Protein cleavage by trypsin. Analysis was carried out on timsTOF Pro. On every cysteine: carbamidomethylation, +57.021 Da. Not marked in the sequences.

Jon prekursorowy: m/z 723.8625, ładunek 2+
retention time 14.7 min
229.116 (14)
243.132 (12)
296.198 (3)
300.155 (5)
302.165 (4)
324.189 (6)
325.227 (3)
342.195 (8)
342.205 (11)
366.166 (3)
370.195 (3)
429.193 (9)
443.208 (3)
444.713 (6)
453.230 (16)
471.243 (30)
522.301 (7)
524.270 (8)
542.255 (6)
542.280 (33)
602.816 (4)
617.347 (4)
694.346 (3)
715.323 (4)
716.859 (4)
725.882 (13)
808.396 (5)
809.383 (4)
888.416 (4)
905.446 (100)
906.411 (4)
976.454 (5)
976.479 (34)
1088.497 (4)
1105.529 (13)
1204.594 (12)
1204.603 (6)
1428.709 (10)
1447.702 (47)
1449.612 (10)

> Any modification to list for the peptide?
No modification to report.

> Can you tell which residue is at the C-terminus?
Arginine, written R.

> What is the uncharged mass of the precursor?
Computed: 1445.710 Da. Method: (m/z − 1.00728) × 2.

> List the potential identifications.
EIVEAPNGDAYIR
How sure: confident
Could also be: none close

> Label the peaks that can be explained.
229.116: int(VE) | 243.132: b(2) | 300.155: int(VEA) | 324.189: b(3)-H2O | 342.205: b(3) | 444.713: y(8)-NH3++ | 453.230: y(8)++ | 471.243: b(4) | 522.301: y(4) | 524.270: b(5)-H2O | 542.280: b(5) | 694.346: y(6) | 808.396: y(7) | 888.416: y(8)-NH3 | 905.446: y(8) | 976.479: y(9) | 1088.497: y(10)-NH3 | 1105.529: y(10) | 1204.594: y(11)

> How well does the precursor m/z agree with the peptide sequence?
m/z (calc) = 723.8648; error = -3.2 ppm.

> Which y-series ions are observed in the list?
y4, y6, y7, y8, y9, y10 and y11.